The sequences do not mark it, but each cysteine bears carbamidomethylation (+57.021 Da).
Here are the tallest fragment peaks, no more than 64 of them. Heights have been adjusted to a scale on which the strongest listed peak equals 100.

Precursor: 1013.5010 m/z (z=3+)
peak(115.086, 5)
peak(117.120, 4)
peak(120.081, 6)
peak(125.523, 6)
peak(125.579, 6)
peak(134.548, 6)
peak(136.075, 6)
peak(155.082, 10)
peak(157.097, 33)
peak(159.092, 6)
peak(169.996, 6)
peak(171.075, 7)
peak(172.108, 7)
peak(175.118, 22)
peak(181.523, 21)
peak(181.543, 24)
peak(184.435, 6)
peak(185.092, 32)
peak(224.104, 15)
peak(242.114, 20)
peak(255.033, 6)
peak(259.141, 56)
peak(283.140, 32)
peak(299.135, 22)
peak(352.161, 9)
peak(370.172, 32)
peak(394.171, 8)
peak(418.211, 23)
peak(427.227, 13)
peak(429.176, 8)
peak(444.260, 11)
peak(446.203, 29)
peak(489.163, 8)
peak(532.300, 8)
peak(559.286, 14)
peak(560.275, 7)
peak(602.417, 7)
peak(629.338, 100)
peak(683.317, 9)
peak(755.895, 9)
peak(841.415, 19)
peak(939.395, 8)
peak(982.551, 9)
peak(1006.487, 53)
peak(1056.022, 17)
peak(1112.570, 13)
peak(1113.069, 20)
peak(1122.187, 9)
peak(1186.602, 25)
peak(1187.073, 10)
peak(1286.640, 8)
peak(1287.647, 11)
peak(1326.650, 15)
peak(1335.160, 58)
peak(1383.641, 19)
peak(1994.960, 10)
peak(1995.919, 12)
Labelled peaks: {"y1": 175.12, "y4": 444.26, "y6": 629.34, "y8": 841.42, "y17++": 1006.49, "y18++": 1056.02, "y19++": 1112.57, "y22++": 1286.64, "y23++": 1335.16, "b2": 185.09, "b3": 242.11, "b4": 370.17, "y2-NH3": 259.14, "y4-NH3": 427.23, "y17-NH3": 1994.96, "y23-NH3++": 1326.65, "b3-H2O": 224.10, "b4-H2O": 352.16, "a2": 157.10, "internal-PG": 155.08, "internal-PGQ": 283.14, "internal-PSN": 299.14, "internal-PSNF": 446.20, "internal-PSNFI": 559.29, "imm F": 120.08, "imm W": 159.09, "y19++ M+1": 1113.07}
Peptide call: SPGQPSNFIVPFQEQAWQRPDGQPATR - 90%
Modifications: none; Chemical formula: C135H200N40O41; Theoretical neutral mass: 3037.4795 Da; Intensity explained: 69%; Backbone bonds with an ion: 11 of 26; From protein: Basement membrane-specific heparan sulfate proteoglycan core protein (Hspg2, Q05793); Organism: Mus musculus; Observed mass: 3037.481 Da; Stretches of unproven order: S1-P2, S6-F8, P11-R19, P20-D21, G22-Q23, P24-T26

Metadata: Material from Mus musculus was analysed. Recorded for this sample: material: liver extracellular matrix scaffold; genotype: wild type (Mfap2+/+ littermate); treatment: carbon tetrachloride (CCl4) injection; time: 8 weeks of CCl4; extract: decellularized insoluble matrix, in-solution digest. Proteins were cut into peptides with trypsin. Run on LTQ Orbitrap Elite, fragmented with HCD.